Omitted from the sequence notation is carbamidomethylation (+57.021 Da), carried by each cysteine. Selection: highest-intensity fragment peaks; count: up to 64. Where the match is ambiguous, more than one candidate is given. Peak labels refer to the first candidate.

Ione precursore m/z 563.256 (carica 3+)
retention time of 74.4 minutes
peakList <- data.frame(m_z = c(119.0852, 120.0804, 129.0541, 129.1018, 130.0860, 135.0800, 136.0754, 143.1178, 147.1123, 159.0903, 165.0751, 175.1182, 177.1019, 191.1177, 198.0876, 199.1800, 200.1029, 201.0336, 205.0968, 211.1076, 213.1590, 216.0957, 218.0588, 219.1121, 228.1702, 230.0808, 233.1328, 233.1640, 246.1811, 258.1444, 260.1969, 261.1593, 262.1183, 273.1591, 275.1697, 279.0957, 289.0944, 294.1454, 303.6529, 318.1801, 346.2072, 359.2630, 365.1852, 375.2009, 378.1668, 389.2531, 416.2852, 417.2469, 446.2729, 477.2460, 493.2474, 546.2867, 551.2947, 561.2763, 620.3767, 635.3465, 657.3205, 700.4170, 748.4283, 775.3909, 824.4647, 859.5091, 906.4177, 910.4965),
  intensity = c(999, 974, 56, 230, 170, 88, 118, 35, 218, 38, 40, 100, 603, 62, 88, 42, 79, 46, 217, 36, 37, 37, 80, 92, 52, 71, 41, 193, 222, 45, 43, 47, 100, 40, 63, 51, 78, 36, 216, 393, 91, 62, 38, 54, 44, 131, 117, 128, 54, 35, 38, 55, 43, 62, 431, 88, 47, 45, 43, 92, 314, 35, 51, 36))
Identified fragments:
147.1123  y1 +K
275.1697  y2 +Q
346.2072  y3 +A
417.2469  y4 +A
546.2867  y5 +E
775.3909  y7 +TQ
218.0588  b2 +GC
289.0944  b3 +A
129.1018  y1-H2O
130.0860  y1-NH3
258.1444  y2-NH3
657.3205  y6-NH3
120.0804  immonium F
Best hit: GCAFAQFMTQEAAQK
Assignment confidence: 0.99
PTMs: only the fixed ones | Formula: C72H110N20O23S2 | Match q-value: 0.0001 | Organism: Homo sapiens | Precursor neutral mass: 1686.746 Da | Residues whose order the peaks leave open: G1-C2, F4-M8, T9-Q10

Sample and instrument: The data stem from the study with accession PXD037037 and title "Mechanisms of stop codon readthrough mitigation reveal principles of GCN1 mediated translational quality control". Species in the dataset: Caenorhabditis elegans and Homo sapiens. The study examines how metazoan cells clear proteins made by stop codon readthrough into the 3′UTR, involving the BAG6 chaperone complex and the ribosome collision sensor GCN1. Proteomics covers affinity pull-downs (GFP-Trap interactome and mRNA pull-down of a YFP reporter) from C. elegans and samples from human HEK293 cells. Protease used: trypsin. Measured on Q Exactive HF (HCD).